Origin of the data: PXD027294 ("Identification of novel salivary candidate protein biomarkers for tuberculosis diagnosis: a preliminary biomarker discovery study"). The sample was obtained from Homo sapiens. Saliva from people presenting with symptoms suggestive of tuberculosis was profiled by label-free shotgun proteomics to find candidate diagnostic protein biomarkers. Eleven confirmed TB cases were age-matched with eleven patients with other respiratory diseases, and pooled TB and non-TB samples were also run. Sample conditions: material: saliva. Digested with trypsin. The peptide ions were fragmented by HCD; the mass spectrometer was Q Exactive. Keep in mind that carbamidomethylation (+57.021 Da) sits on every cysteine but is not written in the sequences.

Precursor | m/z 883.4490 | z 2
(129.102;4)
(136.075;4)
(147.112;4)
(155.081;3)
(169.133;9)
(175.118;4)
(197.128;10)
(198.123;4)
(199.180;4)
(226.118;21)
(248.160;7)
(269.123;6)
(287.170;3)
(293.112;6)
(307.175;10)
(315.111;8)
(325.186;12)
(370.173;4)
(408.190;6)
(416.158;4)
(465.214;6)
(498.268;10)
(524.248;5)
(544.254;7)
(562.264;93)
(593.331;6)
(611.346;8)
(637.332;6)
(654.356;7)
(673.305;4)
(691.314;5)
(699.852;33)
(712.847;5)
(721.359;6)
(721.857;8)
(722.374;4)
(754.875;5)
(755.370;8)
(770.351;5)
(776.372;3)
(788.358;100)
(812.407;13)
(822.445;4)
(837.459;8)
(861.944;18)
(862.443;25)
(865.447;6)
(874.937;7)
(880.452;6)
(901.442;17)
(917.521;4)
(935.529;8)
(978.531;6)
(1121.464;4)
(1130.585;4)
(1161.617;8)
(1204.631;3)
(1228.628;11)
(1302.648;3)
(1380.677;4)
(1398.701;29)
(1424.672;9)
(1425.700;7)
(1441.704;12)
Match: (carb)-VPQPGNTKIPEPGCTK (0.80)
Ions assigned: 788.358: y7; 562.264: y5; 699.852: y13(2+); 1398.701: y13; 226.118: PQ internal; 901.442: y8; 812.407: y15(2+); 498.268: PGNTK internal; 611.346: PGNTKI internal; 755.370: y14-17(2+); 837.459: a8; 315.111: PGC internal; 248.160: y2; 874.937: precursor-17(2+); 544.254: y5-18; 465.214: y4; 978.531: b9; 865.447: b8; 408.190: y3; 269.123: PGN internal; 754.875: y14-18(2+); 770.351: y7-18; 370.173: PGNT internal; 129.102: y1-18; 147.112: y1; 1380.677: y13-18; 416.158: PGCT internal; 198.123: PQ-28 internal; 1130.585: y10; 1204.631: b11; 155.081: PG internal